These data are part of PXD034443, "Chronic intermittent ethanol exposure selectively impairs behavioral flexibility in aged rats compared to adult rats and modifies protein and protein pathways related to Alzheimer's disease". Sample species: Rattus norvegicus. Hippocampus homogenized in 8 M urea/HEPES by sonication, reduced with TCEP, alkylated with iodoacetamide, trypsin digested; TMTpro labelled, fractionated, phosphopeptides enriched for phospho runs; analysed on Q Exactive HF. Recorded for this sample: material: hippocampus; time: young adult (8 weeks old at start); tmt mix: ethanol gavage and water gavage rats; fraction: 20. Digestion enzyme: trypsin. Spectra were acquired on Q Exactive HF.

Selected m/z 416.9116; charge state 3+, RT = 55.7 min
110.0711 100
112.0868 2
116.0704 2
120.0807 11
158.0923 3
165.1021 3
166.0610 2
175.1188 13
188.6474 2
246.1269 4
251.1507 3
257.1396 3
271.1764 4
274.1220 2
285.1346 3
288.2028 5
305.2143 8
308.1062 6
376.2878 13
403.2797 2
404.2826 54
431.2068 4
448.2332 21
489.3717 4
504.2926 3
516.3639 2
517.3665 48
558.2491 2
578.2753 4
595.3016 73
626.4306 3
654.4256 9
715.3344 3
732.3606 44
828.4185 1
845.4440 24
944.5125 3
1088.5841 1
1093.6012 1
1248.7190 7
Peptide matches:
* [+304.2071]-VLHFC[+57.0215]LR, probability 99%
Modified residues: a TMTpro tag on the N-terminus and carbamidomethylation on C5 | Chemical formula: C51[13C]7H94N14[15N]2O12S | Monoisotopic mass: 1247.7133 Da | Precursor error: -0.3 ppm | Matched intensity: 96% | Bonds covered: 6 of 6 | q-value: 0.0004 | Observed mass: 1247.713 Da
Fragment assignments: imm(H) (110.0711), imm(R-NH3) (112.0868), imm(F) (120.0807), y1-NH3 (158.0923), y1 (175.1188), int(C[+57.0215]L-CO) (246.1269), int(LH) (251.1507), int(HF-CO) (257.1396), y2-NH3 (271.1764), int(C[+57.0215]L) (274.1220), int(HF) (285.1346), y2 (288.2028), cleaved tag (305.2143), int(FC[+57.0215]) (308.1062), a1 (376.2878), b1 (404.2826), y3-NH3 (431.2068), y3 (448.2332), a2 (489.3717), b2 (517.3665), int(LHFC[+57.0215]) (558.2491), y4-NH3 (578.2753), y4 (595.3016), a3 (626.4306), b3 (654.4256), y5-NH3 (715.3344), y5 (732.3606), y6-NH3 (828.4185), y6 (845.4440), p (1248.7190)